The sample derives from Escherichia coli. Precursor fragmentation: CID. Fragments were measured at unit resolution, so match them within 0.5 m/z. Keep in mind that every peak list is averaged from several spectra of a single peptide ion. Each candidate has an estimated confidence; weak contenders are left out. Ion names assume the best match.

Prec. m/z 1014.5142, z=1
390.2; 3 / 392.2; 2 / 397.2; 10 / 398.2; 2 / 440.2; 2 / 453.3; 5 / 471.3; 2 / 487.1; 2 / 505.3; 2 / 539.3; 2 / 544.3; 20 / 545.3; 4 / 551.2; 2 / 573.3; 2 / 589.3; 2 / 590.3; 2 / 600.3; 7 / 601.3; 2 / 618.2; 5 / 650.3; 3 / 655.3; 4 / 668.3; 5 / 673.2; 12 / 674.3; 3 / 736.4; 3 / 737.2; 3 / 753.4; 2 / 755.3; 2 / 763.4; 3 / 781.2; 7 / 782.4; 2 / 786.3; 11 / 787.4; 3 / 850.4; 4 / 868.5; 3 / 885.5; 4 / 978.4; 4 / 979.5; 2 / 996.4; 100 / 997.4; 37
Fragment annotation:
y3 +YSK 397.2
y4 +F 544.3
y5 +E 673.2
y6 +I 786.3
b5-18 600.3
p-18 996.4
y3 iso1 398.2
y4 iso1 545.3
b5-18 iso1 601.3
y5 iso1 674.3
y6 iso1 787.4
Leading candidate: EVIEFYSK
How sure: 0.99
Molecular formula: C48H71N9O15
Explained intensity: 59%
Backbone bonds with an ion: 4 of 7
Protein match: Trigger factor (tig, P0A850)
Location: 383-390
Residues the ladder does not order: E1-V2, Y6-K8